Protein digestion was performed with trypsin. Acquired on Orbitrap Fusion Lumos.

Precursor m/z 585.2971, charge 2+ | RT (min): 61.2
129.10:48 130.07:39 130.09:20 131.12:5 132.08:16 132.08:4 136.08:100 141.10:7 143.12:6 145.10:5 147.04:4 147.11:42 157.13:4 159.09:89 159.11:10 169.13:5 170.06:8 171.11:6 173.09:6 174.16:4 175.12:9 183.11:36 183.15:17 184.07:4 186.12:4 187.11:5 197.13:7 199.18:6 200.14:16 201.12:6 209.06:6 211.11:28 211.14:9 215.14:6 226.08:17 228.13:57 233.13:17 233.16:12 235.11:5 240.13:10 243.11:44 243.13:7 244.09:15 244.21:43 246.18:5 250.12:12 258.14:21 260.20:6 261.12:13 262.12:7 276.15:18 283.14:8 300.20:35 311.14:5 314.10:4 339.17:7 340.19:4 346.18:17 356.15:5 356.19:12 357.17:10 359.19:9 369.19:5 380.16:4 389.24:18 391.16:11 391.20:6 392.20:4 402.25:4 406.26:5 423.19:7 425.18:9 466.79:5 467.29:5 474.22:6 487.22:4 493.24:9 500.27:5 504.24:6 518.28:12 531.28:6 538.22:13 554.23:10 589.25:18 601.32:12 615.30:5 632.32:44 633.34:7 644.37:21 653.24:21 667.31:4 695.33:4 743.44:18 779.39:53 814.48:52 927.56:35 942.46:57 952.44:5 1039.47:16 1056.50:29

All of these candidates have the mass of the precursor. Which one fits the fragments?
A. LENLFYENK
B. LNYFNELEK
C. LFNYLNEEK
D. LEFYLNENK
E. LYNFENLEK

B

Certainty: 0.99
Fragment matches:
136.08	imm. Y
942.46	y7
228.13	b2
779.39	y6
129.10	y1-H2O
632.32	y5
147.11	y1
1056.50	y8
211.11	b2-NH3
258.14	y2-H2O
130.09	y1-NH3
276.15	y2
389.24	y3
1039.47	y8-NH3
200.14	a2
518.28	y4
391.16	internal FNE
357.17	internal NEL
554.23	internal YFNE
425.18	internal NYF
339.17	internal NEL-H2O
391.20	b3
504.24	internal FNEL
500.27	y4-H2O
615.30	y5-NH3